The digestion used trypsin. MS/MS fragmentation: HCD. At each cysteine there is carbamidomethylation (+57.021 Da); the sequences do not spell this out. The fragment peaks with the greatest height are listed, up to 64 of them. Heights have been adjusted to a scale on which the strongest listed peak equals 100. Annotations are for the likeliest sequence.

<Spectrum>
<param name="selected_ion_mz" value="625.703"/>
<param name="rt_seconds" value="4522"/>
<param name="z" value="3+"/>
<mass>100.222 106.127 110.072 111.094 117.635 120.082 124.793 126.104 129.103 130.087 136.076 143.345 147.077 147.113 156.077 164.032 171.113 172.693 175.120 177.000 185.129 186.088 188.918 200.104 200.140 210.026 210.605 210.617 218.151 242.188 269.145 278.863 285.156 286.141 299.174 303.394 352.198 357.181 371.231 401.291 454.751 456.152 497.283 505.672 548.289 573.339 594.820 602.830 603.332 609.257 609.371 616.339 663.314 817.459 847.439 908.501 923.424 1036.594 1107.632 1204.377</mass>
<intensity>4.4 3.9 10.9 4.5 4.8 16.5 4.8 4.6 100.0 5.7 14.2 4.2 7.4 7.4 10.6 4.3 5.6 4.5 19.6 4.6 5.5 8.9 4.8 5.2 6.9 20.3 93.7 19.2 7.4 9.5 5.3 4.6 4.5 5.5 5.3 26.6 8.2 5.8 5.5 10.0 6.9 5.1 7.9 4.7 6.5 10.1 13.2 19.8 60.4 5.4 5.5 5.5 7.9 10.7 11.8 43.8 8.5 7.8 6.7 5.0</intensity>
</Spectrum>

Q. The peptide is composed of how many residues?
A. It has 17 residues.

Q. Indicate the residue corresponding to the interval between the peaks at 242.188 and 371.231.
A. The two peaks differ by 129.043; this matches glutamate (E), residue mass 129.043.

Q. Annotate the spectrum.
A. 110.072 [H immonium], 175.120 [y_1], 242.188 [b_2], 371.231 [b_3], 401.291 [y_3], 454.751 [y_8++], 573.339 [y_5], 817.459 [y_15++], 908.501 [y_8], 1036.594 [y_9], 1107.632 [y_10]

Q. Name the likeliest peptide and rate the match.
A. LKENGLLAKPTHGDIIR (secure, 99%)

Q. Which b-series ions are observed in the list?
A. b2 and b3.

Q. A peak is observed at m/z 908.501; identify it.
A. The ion at m/z 908.501 is y_8, corresponding to the last 8 residues (PTHGDIIR), charge 1+.